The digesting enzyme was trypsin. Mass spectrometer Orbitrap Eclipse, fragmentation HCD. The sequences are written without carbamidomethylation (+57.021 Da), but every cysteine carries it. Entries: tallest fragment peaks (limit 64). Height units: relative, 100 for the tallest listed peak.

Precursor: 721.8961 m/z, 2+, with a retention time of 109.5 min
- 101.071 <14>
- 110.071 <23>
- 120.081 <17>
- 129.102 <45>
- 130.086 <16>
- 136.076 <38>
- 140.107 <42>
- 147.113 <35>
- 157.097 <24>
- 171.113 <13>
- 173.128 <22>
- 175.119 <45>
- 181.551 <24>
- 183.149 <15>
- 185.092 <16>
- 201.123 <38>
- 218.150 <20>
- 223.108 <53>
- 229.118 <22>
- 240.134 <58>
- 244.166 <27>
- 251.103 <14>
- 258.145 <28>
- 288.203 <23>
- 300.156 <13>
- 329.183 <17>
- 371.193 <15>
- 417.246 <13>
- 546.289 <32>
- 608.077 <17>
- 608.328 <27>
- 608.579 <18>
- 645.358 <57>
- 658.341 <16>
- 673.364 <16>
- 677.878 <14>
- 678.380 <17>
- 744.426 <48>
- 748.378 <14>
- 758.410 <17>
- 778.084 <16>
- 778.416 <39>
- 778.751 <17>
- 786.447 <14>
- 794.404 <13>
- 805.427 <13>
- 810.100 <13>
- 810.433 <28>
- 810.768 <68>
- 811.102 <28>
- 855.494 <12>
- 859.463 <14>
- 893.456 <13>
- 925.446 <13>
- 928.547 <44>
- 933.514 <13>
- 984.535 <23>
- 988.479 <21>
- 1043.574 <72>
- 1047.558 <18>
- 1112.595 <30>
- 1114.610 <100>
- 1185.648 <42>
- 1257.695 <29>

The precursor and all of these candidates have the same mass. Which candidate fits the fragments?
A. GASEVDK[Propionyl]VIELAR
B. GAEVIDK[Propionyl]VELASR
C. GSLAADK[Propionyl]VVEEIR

C - GSLAADK[Propionyl]VVEEIR.

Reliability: probable, 90%
What each peak is:
1114.610 → y_9
1043.574 → y_8
240.134 → b_3-H2O
645.358 → y_5
744.426 → y_6
175.119 → y_1
928.547 → y_7
1185.648 → y_10
546.289 → y_4
258.145 → b_3
288.203 → y_2
329.183 → b_4
371.193 → internal ADK[Propionyl]
417.246 → y_3